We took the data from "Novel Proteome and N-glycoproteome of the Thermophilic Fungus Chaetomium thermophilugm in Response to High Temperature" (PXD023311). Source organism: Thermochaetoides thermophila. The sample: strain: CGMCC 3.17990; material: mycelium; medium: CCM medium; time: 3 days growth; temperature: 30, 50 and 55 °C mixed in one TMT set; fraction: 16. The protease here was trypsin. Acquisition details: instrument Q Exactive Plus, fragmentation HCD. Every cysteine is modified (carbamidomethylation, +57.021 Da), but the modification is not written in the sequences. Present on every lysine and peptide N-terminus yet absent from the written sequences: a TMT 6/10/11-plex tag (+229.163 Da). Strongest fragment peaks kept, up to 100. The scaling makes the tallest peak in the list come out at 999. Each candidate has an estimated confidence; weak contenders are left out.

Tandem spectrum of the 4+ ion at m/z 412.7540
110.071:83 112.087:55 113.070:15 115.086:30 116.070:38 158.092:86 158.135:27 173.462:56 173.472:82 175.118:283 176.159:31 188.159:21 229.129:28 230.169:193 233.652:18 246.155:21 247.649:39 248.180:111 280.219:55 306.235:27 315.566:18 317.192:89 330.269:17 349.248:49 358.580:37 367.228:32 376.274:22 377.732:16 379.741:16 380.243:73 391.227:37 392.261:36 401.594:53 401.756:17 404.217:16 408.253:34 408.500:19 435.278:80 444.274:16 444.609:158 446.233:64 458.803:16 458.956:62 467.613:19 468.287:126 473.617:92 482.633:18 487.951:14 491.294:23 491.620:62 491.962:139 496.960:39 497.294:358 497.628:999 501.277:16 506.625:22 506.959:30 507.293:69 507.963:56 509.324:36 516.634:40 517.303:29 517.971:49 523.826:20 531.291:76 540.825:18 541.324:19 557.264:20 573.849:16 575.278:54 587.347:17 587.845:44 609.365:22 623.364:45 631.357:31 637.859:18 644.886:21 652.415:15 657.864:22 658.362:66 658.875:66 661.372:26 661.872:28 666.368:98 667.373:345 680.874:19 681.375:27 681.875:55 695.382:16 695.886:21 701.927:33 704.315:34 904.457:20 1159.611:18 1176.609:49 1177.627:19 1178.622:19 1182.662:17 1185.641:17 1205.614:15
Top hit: KKEEEAAR (confident)
Modifications: only the fixed ones
Monoisotopic mass: 1646.9924 Da
Cleavages seen: 7 of 7
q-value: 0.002
Protein's organism: Chaetomium thermophilum
Measured neutral mass: 1646.987 Da
Explained peaks: 112.087: R-NH3 immonium, 158.092: y1-NH3, 175.118: y1, 229.129: y2-NH3, 230.169: cleaved tag, 246.155: y2, 315.566: b2+++, 317.192: y3, 358.580: b3+++, 401.594: b4+++, 408.253: precursor-H2O++++, 408.500: precursor-NH3++++, 444.609: b5+++, 446.233: y4, 468.287: b6+++, 491.962: b7+++, 531.291: y7++, 557.264: y5-H2O, 575.278: y5, 701.927: b6++, 704.315: y6